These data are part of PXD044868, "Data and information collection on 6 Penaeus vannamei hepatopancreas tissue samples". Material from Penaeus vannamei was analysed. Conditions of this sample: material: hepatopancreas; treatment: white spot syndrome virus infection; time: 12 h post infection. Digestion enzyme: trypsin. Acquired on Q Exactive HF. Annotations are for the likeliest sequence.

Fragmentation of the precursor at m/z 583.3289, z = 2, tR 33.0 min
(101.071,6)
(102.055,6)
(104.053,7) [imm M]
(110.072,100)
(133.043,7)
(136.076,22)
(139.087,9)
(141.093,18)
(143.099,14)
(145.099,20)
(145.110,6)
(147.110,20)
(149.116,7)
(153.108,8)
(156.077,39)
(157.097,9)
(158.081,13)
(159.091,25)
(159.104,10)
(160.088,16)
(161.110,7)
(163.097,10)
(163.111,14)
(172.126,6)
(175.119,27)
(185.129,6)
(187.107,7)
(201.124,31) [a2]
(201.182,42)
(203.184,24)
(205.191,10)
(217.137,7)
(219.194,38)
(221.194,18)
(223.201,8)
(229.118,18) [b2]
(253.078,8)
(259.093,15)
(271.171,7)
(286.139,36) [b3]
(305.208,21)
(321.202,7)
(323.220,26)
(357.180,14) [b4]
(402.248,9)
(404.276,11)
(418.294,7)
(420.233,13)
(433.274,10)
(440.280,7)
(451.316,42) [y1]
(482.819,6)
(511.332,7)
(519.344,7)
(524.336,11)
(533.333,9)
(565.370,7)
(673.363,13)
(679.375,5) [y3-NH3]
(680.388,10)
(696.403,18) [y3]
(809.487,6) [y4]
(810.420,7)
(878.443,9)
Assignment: DIGAINMK(itraq8)
Posterior probability: 98%
Monoisotopic mass: 1164.6479 Da
Matched intensity: 18%
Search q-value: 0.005
Protein match: Src substrate protein (C7M84_000659, A0A423TVW1)
Residues: 43-50
Neutral mass: 1164.643 Da